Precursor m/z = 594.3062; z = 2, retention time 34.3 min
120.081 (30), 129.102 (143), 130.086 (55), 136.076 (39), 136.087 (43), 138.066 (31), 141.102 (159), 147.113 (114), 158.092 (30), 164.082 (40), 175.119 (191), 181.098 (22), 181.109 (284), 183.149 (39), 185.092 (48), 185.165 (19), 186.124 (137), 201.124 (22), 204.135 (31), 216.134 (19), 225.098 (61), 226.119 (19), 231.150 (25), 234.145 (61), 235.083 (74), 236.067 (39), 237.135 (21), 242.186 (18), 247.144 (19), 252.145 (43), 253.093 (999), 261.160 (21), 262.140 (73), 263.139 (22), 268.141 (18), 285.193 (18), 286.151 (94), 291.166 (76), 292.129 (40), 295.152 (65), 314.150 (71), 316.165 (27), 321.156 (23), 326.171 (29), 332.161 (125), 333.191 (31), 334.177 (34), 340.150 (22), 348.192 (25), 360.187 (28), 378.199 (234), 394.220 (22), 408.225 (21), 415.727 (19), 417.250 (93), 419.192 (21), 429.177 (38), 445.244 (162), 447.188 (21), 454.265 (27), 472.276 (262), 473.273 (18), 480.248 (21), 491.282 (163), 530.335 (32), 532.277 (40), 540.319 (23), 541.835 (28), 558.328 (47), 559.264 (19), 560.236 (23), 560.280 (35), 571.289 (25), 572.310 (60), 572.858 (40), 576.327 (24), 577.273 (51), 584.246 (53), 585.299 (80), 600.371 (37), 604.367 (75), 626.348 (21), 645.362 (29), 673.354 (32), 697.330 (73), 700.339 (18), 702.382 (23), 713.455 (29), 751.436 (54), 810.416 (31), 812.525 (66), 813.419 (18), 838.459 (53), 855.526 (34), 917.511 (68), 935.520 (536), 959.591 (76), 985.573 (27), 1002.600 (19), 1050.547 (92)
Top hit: HDPSFLLSGSK, high
PTMs: none
Calculated monoisotopic mass: 1186.5982 Da
From protein: GATOR2 complex protein WDR24 (WDR24, Q96S15)
Residues: 309-319
Protein's organism: Homo sapiens
Observed mass: 1186.598 Da
Residues the ladder does not order: P3-S4
Ions assigned:
147.113: y1 +K
234.145: y2 +S
291.166: y3 +G
378.199: y4 +S
491.282: y5 +L
604.367: y6 +L
751.436: y7 +F
935.520: y9 +PS
1050.547: y10 +D
253.093: b2 +HD
584.246: b5 +PSF
697.330: b6 +L
810.416: b7 +L
129.102: y1-H2O
130.086: y1-NH3
216.134: y2-H2O
360.187: y4-H2O
473.273: y5-H2O
917.511: y9-H2O
235.083: b2-H2O
225.098: a2
585.299: p-H2O++
185.092: internal-PS
201.124: internal-LS
261.160: internal-FL
314.150: internal-PSF-H2O
332.161: internal-PSF
348.192: internal-SFL
445.244: internal-PSFL
447.188: internal-DPSF
558.328: internal-PSFLL
645.362: internal-PSFLLS
120.081: F immonium

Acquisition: Organism: Homo sapiens. The sample: clinical group: histologically normal; time: adult; material: CD4+ T cells; extract: basic reversed-phase peptide fractionation; method: basic reversed-phase fractionation, LTQ Orbitrap Elite; fraction: 11. MS2 fragmentation method: HCD.